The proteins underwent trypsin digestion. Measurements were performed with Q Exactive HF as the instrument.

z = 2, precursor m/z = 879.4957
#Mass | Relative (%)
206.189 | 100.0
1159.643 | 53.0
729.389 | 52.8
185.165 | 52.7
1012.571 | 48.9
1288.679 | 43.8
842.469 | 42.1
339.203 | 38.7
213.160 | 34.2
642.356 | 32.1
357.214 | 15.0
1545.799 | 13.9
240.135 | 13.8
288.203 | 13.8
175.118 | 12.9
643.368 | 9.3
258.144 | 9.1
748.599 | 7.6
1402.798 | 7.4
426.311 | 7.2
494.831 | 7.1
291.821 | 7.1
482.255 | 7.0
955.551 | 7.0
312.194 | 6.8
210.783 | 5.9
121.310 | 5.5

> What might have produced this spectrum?
VIGSIEFGILSPQEIR (almost certain)

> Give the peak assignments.
y10 1159.643
y6 729.389
a2 185.165
y9 1012.571
y11 1288.679
y7 842.469
b4-H2O 339.203
b2 213.160
y5 642.356
b4 357.214
y14 1545.799
internal IGS-H2O 240.135
y2 288.203
y1 175.118
internal IGS 258.144
y8 955.551